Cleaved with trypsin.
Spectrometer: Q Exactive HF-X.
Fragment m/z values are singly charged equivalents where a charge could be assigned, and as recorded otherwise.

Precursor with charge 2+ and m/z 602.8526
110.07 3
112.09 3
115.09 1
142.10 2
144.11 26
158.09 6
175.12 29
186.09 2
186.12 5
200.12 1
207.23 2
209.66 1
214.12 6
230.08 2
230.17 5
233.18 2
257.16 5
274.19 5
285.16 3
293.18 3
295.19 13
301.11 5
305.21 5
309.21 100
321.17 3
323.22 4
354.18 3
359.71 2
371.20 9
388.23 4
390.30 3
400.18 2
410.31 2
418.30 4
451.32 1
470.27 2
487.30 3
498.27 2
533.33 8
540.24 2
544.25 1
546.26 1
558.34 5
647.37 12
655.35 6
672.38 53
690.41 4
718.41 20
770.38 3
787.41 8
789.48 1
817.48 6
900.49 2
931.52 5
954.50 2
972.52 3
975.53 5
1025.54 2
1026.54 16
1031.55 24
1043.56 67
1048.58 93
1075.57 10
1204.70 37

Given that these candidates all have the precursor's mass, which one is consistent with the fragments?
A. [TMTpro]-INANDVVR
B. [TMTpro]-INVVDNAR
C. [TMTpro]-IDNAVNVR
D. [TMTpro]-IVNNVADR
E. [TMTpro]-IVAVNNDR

[TMTpro]-IDNAVNVR, candidate C.

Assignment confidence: near certain
Peak assignments: 672.38 -> y6 | 1204.70 -> parent | 175.12 -> y1 | 718.41 -> b4 | 647.37 -> b3 | 371.20 -> y3-NH3 | 533.33 -> b2 | 787.41 -> y7 | 817.48 -> b5 | 158.09 -> y1-NH3 | 655.35 -> y6-NH3 | 301.11 -> internal DNA | 305.21 -> whole tag | 931.52 -> b6 | 558.34 -> y5 | 257.16 -> y2-NH3 | 274.19 -> y2 | 418.30 -> b1 | 388.23 -> y3 | 690.41 -> a4 | 770.38 -> y7-NH3 | 487.30 -> y4 | 285.16 -> internal NAV | 390.30 -> a1 | 112.09 -> imm(R-NH3) | 400.18 -> internal DNAV | 470.27 -> y4-NH3 | 789.48 -> a5